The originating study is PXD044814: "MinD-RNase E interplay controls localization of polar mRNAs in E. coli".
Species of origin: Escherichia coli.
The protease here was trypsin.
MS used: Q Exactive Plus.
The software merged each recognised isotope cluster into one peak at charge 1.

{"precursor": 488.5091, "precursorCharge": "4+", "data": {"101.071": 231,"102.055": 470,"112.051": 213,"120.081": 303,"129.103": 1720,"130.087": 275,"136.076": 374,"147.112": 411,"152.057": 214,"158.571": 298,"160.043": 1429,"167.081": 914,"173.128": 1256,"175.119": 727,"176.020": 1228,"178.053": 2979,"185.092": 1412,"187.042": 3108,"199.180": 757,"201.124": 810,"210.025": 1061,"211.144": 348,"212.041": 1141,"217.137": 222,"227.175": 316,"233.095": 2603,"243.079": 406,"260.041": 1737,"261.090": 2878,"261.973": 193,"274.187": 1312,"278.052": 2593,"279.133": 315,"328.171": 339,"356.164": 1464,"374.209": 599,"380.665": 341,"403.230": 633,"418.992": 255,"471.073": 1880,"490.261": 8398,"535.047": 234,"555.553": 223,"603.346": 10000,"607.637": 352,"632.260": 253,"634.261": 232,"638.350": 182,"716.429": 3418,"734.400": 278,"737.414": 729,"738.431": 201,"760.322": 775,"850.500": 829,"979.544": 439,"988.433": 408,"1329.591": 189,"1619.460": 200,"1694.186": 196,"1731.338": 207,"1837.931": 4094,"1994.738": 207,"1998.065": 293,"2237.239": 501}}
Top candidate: LSGRSEDQVELVEKYAK
Est. probability: 90%
Theoretical neutral mass: 1950.0058 Da
Share of listed intensity explained: 16%
Bonds covered: 7 of 16
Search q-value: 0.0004
Species: Escherichia coli
Neutral mass: 1950.007 Da
Order not shown by the fragments: G3-V9, E13-A16
Peaks accounted for:
- 101.071: Q immonium
- 102.055: E immonium
- 129.103: y1-H2O
- 130.087: y1-NH3
- 136.076: Y immonium
- 147.112: y1
- 173.128: a2
- 201.124: b2
- 638.350: y5
- 737.414: y6
- 850.500: y7
- 979.544: y8
- 1837.931: y16